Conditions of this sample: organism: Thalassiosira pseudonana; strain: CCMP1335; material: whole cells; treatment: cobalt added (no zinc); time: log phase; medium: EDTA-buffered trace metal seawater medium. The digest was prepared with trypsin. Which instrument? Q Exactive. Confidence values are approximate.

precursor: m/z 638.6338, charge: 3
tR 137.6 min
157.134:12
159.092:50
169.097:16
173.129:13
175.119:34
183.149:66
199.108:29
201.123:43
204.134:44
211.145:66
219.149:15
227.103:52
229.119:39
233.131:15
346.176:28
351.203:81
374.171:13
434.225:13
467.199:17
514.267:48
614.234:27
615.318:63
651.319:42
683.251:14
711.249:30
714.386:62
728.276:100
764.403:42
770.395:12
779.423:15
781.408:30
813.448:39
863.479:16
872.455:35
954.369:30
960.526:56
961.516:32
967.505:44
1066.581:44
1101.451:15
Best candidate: NSHQM[+15.9949]NPEFVVTYFGK, probability 0.99
Formula: C86H124N22O26S | Calculated mass: 1912.8778 Da | Precursor error: +0.9 ppm | Matched intensity: 53% | Protein: Clathrin heavy chain (CHC, B8C8U9)
Matched peaks: 728.276 = b6+, 351.203 = y3+, 615.318 = y5+, 714.386 = y6+, 960.526 = y8+, 227.103 = int. PE, 514.267 = y4+, 204.134 = y2+, 201.123 = int. VT, 813.448 = y7+, 954.369 = b8+, 711.249 = b6-NH3+, 199.108 = int. PE-CO, 614.234 = b5+, 467.199 = b4+, 1101.451 = b9+, 173.129 = int. VT-CO, 374.171 = int. PEF